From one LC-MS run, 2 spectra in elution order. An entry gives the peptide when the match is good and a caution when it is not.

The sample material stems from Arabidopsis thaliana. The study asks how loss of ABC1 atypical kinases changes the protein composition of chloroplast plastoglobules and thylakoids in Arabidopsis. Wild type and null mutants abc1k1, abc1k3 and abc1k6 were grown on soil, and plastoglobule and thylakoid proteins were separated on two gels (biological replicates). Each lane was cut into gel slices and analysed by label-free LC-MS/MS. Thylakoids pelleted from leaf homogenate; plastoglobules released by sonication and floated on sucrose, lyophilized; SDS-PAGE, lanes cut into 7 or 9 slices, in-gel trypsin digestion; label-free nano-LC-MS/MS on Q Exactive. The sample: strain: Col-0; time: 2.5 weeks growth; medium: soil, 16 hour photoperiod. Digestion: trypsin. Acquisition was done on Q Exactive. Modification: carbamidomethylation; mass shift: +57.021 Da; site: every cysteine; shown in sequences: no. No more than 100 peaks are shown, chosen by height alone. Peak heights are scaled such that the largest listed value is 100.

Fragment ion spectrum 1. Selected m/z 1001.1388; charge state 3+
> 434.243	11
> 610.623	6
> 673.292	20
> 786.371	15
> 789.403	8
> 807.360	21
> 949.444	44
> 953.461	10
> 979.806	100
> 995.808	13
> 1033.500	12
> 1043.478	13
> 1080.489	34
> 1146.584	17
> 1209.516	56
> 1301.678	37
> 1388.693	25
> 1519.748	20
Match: TREGNDLYMEM(ox)KESGVINEQNLAESK
Assignment confidence: 0.45
Other contenders: TREGNDLYMEM(ox)KESGVINEQNIAESK (0.45)
The sequence fits with Ile and with Leu.
Peaks accounted for, taking the likeliest candidate:
m/z 673.292: b(6)
m/z 786.371: b(7)
m/z 789.403: y(7)
m/z 807.360: b(13)^2+
m/z 949.444: b(8)
m/z 979.806: prec-64^3+
m/z 1080.489: b(9)
m/z 1209.516: b(10)
m/z 1301.678: y(12)
m/z 1388.693: y(13)

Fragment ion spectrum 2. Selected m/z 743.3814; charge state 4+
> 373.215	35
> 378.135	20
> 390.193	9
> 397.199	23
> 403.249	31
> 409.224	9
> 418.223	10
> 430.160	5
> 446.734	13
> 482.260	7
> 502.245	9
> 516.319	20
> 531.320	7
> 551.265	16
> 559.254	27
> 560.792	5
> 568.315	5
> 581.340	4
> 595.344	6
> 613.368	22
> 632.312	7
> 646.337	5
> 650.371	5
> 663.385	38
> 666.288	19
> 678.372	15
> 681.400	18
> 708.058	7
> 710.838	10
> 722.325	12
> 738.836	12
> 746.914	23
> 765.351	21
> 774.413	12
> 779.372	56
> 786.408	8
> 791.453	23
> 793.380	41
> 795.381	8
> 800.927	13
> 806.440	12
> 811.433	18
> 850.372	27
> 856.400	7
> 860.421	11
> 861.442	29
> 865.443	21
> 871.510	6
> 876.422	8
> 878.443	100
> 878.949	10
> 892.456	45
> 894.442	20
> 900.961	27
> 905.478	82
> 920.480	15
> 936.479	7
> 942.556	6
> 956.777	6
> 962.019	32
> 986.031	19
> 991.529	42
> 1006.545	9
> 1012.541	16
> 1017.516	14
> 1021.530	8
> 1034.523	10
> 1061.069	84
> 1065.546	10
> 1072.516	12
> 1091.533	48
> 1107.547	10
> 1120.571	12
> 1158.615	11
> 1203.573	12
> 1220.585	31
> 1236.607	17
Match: M(ox)PSAVGYQPTLSTEMGTLQERITSTKK
Assignment confidence: 0.90
Peaks accounted for:
m/z 502.245: b(5)
m/z 559.254: b(6)
m/z 681.400: y(12)^2+
m/z 722.325: b(7)
m/z 746.914: y(13)^2+
m/z 811.433: y(14)^2+
m/z 850.372: b(8)
m/z 905.478: y(16)^2+
m/z 962.019: y(17)^2+
m/z 1012.541: y(18)^2+
m/z 1061.069: y(19)^2+